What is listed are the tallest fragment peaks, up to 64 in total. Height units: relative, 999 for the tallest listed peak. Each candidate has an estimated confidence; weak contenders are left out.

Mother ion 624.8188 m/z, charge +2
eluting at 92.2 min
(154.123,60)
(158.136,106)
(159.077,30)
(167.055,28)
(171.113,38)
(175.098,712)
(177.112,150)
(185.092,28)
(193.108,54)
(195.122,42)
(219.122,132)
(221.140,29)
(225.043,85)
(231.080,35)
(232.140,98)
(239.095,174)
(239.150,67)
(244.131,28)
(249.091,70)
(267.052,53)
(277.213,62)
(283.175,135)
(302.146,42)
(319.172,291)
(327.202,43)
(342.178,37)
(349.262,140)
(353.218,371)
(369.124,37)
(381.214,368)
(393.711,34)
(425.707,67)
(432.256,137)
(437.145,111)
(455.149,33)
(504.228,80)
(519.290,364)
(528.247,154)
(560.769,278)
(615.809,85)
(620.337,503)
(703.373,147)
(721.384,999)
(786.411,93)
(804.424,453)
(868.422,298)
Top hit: (-17.03)-QVGLM(+15.99)TTSISGR (prob. 0.99)
Mods: cyclisation to pyroglutamate on the N-terminus and oxidation on M5; Molecular formula: C51H89N15O19S; Calculated monoisotopic mass: 1247.6180 Da; Precursor mass error: +4.0 ppm; Share of listed intensity explained: 61%; Cleavages seen: 7 of 11; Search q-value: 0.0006; From protein: Uncharacterized protein (CHLRE_03g197550v5, A8IWW0); Residues: 466-477
What each peak is: 171.11 [internal GL] | 231.08 [internal M(+15.99)T-H2O] | 232.14 [y2+] | 249.09 [internal M(+15.99)T] | 302.15 [y3-NH3+] | 319.17 [y3+] | 353.22 [a4+] | 381.21 [b4+] | 425.71 [y8-H2O++] | 432.26 [y4+] | 519.29 [y5+] | 528.25 [b5+] | 615.81 [p-H2O++] | 620.34 [y6+] | 703.37 [y7-H2O+] | 721.38 [y7+] | 804.42 [y8-CH4SO+] | 868.42 [y8+]

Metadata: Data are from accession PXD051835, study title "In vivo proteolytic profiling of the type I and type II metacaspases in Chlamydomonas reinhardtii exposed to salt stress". Organism: Chlamydomonas reinhardtii. Digestion enzyme: trypsin. Run on Q Exactive HF.